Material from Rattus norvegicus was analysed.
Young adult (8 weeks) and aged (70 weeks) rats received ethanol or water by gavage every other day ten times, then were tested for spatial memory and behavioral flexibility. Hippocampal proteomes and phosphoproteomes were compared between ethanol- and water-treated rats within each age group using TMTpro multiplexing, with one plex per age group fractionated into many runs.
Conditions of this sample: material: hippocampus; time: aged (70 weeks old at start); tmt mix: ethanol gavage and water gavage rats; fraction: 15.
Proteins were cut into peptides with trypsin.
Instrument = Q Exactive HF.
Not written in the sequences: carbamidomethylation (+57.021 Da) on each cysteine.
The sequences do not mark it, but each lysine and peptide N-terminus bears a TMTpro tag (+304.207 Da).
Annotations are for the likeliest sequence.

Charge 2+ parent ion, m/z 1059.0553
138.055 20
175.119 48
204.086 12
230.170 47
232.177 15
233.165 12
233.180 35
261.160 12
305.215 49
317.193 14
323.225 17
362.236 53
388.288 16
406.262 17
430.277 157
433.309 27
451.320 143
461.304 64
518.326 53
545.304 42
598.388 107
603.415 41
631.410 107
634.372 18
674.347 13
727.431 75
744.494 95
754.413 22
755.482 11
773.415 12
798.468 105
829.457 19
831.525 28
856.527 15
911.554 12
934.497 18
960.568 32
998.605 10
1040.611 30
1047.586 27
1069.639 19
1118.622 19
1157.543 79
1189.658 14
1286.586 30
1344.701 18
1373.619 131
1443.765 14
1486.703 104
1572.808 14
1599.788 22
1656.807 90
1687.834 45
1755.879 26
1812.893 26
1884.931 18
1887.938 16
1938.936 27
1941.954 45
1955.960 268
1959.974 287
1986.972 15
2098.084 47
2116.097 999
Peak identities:
y1	175.119
y3	317.193
y4	430.277
y5	545.304
y6	674.347
y7	773.415
y11	1157.543
y12	1286.586
y13	1373.619
y14	1486.703
y15	1599.788
y16	1656.807
y17	1755.879
b1	362.236
b2	461.304
b3	518.326
b4	631.410
b5	744.494
b6	831.525
b7	960.568
b11	1344.701
b12	1443.765
b13	1572.808
b14	1687.834
a2	433.309
a4	603.415
cleaved tag	305.215
Sequence: GVGIISEGN(-17.03)ETVEDIAAR
Reliability: favoured